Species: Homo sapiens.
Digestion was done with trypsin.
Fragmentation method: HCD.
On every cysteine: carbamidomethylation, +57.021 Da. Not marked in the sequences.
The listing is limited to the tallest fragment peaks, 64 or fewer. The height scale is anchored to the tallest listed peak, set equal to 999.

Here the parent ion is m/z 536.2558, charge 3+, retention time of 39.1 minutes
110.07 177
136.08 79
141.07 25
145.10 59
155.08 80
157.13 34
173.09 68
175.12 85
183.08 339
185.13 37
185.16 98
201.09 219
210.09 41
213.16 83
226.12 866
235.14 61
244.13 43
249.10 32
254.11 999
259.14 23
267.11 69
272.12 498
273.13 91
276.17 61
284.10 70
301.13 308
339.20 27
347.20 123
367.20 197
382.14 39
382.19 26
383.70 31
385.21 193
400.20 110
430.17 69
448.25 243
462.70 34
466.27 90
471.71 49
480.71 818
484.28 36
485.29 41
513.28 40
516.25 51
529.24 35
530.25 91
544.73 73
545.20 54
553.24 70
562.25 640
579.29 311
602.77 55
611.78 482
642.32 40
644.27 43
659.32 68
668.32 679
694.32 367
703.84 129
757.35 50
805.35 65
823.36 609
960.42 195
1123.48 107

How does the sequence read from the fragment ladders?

Precursor m/z = 536.2558, charge = 3+, neutral mass = 1605.746 Da.

In the y series, reading runs from the C-terminus and begins at water plus a proton (19.018):
y1 175.12: +156.10 = R
y2 276.17: +101.05 = T
y3 347.20: +71.03 = A
y4 448.25: +101.05 = T
y5 579.29: +131.04 = M
y6 694.32: +115.03 = D
y7 823.36: +129.04 = E
y8 960.42: +137.06 = H
y9 1123.48: +163.06 = Y
Between the last y ion and the whole peptide (MH+): 483.27 = a gap of unknown composition

b series, reading in from the N-terminus, initial value a proton (1.007):
b2 201.09: +200.08 = possibly A + E (order not shown)
b3 272.12: +71.03 = A
b4 385.21: +113.09 = L/I
b5 484.28: +99.07 = V

That gives {200.08}ALVYHEDMTATR; these steps do not settle the rest. Leu and Ile weigh the same, so both are written L.

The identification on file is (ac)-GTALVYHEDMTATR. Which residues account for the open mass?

200.08: (ac)-GT, 200.080 by calculation
Whole peptide: calculated 1605.746 Da, measured 1605.746.

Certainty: very strong, 99%
Fragment matches: imm(H) = 110.07; imm(Y) = 136.08; int AL-CO = 157.13; a2 = 173.09; y1 = 175.12; b2-H2O = 183.08; int AL = 185.13; int LV-CO = 185.16; b2 = 201.09; int LV = 213.16; a3 = 244.13; int HE-H2O = 249.10; b3-H2O = 254.11; y2-NH3 = 259.14; int HE = 267.11; b3 = 272.12; y2 = 276.17; int YH = 301.13; y3 = 347.20; b4-H2O = 367.20; int HED = 382.14; b7-H2O(2+) = 383.70; b4 = 385.21; int VYH = 400.20; int YHE = 430.17; y4 = 448.25; b5-H2O = 466.27; y8-H2O(2+) = 471.71; y8(2+) = 480.71; b5 = 484.28; int LVYH = 513.28; int VYHE = 529.24; p-H2O(3+) = 530.25; y9-H2O(2+) = 553.24; y9(2+) = 562.25; y5 = 579.29; y10-H2O(2+) = 602.77; y10(2+) = 611.78; y11-H2O(2+) = 659.32; y11(2+) = 668.32; y6 = 694.32; y12(2+) = 703.84; y7-H2O = 805.35; y7 = 823.36; y8 = 960.42; y9 = 1123.48